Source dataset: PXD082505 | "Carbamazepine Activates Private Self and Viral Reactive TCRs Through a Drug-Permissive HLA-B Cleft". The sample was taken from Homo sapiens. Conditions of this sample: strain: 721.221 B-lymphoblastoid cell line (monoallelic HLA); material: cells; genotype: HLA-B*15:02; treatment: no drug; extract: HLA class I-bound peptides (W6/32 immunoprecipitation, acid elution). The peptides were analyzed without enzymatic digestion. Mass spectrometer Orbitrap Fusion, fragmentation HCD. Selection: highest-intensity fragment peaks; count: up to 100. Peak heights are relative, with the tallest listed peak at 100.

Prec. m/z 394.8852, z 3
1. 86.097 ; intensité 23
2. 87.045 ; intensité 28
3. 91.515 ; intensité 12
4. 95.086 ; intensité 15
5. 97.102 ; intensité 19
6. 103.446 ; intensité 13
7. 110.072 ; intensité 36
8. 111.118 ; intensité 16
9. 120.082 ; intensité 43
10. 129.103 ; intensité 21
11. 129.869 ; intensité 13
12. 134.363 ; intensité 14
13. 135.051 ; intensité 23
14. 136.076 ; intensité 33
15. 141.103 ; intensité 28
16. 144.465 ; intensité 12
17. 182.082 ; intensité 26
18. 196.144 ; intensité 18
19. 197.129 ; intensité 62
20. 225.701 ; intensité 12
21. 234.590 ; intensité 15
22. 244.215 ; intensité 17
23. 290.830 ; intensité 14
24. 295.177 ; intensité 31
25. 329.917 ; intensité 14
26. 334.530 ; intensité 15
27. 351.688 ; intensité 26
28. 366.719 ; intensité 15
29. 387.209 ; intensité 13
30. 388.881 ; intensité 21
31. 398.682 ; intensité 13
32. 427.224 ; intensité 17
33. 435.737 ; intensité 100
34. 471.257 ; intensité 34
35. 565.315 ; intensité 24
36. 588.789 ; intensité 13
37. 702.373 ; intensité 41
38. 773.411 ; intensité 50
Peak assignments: y1 = 182.082, y4 = 565.315, y5 = 702.373, y5++ = 351.688, y6 = 773.411, y6++ = 387.209, y7++ = 435.737, y8++ = 471.257, y7-NH3++ = 427.224, b3-H2O = 295.177, p-H2O+++ = 388.881, imm(L/I) = 86.097, imm(H) = 110.072, imm(Y) = 136.076
Possible peptides:
1. QLAPAHRNLY 99%
Modifications: none; Elemental formula: C53H83N17O14; Calculated mass: 1181.6305 Da; Precursor error: +2.7 ppm; Explained intensity: 51%; Bond coverage: 6 of 9; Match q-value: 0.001; Protein: Zinc finger protein 69 homolog B (ZFP69B, Q9UJL9); Taxon: Homo sapiens; Residues whose order the peaks leave open: Q1-L2, R7-L9